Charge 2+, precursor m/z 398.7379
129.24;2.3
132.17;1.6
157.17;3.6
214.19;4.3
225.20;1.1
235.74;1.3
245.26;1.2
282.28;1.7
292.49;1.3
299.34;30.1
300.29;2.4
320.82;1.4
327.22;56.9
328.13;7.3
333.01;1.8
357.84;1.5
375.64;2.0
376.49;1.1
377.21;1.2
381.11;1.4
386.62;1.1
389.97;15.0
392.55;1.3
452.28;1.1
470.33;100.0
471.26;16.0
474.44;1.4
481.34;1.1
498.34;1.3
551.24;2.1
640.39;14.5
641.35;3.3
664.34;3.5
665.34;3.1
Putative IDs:
- GVGLPTPR (80%)
Precursor neutral mass: 795.461 Da
Explained peaks:
| m/z | ion |
|---|---|
| 129.24 | a2 |
| 214.19 | b3 |
| 327.22 | b4 |
| 389.97 | precursor-H2O^2 |
| 470.33 | y4 |
| 471.26 | y4 iso1 |
| 640.39 | y6 |
| 641.35 | y6 iso1 |

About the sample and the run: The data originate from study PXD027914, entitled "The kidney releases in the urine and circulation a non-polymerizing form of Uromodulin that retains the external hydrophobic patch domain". Sample: Homo sapiens. Experimental condition: method: Orbitrap Fusion Lumos, chymotrypsin digest, CID. The digestion used chymotrypsin. Fragmentation method: CID. Fragment m/z values are accurate only to about 0.5.